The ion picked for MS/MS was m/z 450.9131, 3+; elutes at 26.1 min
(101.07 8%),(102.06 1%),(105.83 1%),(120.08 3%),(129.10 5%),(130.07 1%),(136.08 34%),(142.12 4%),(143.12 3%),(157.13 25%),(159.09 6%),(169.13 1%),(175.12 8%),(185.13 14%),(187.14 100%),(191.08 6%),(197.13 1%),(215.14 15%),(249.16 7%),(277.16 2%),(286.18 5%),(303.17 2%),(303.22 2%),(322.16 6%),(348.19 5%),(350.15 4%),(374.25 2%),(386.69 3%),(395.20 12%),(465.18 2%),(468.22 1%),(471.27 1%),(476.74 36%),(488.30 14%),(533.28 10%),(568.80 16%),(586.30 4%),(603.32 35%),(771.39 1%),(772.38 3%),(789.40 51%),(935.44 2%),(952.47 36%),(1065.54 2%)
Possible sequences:
1. TIALYWDNAKR	99%
Mods: none
Calculated mass: 1349.7092 Da
Precursor mass error: +6.1 ppm
Intensity explained: 92%
Backbone bonds with an ion: 9 of 10
Protein: DNA topoisomerase 1 (topA, Q6LYN4)
Taxon: Methanococcus maripaludis
Ions assigned: a2 at 187.14, y6 at 789.40, y7²⁺ at 476.74, y7 at 952.47, y5 at 603.32, imm Y at 136.08, IA-CO internal at 157.13, y9²⁺ at 568.80, b2 at 215.14, y4 at 488.30, IA internal at 185.13, y6²⁺ at 395.20, y8²⁺ at 533.28, y1 at 175.12, LY-CO internal at 249.16, imm W at 159.09, YW-CO internal at 322.16, ALY internal at 348.19, b3 at 286.18, YW internal at 350.15, y5-NH3 at 586.30, y6-NH3²⁺ at 386.69, y6-NH3 at 772.38, y7-NH3 at 935.44, y3 at 374.25, LY internal at 277.16, y2 at 303.22, YWD internal at 465.18, y7-NH3²⁺ at 468.22, y6-H2O at 771.39, y4-NH3 at 471.27, b2-H2O at 197.13

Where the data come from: Species listed for the study: Nitratidesulfovibrio vulgaris str. Hildenborough and Methanococcus maripaludis S2. The sample: treatment: monoculture; material: whole cells; medium: CCMA medium, anaerobic, 37 °C; time: stationary phase. The enzyme used for digestion was trypsin. Instrument used: Orbitrap Exploris 480. Fragmentation used: HCD.